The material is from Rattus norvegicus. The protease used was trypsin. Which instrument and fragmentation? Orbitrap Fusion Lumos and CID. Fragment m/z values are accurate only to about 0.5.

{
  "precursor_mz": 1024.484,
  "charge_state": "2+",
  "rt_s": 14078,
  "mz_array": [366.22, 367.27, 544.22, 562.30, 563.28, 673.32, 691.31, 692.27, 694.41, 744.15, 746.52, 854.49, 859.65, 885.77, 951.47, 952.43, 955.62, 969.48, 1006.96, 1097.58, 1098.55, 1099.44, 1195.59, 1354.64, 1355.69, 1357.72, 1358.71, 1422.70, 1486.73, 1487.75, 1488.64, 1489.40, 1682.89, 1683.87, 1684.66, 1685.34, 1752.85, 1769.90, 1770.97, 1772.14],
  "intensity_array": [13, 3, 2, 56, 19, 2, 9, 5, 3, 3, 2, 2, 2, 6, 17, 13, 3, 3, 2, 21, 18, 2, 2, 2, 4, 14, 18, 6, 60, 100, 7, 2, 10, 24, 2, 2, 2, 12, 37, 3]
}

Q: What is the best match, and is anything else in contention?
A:
* (+229.16)-GFFIC(+57.02)DQPYEPVSPY - 99%

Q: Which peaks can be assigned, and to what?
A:
366.22: y3+ +SPY
562.30: y5+ +PV
691.31: y6+ +E
1354.64: y11+
694.41: b4+
969.48: b6+ +C(+57.02)D
1097.58: b7+ +Q
1357.72: b9+ +PY
1486.73: b10+ +E
1682.89: b12+ +PV
1769.90: b13+ +S
673.32: y6-H2O+
1752.85: b13-NH3+
951.47: y8+ or b6-H2O+
367.27: y3+ 13C
692.27: y6+ 13C
1098.55: b7+ 13C

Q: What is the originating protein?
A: Bifunctional glutamate/proline--tRNA ligase (Eprs1, A0A8I6GJ92), residues 683 to 697 (not unique: other genes encoding it, 1).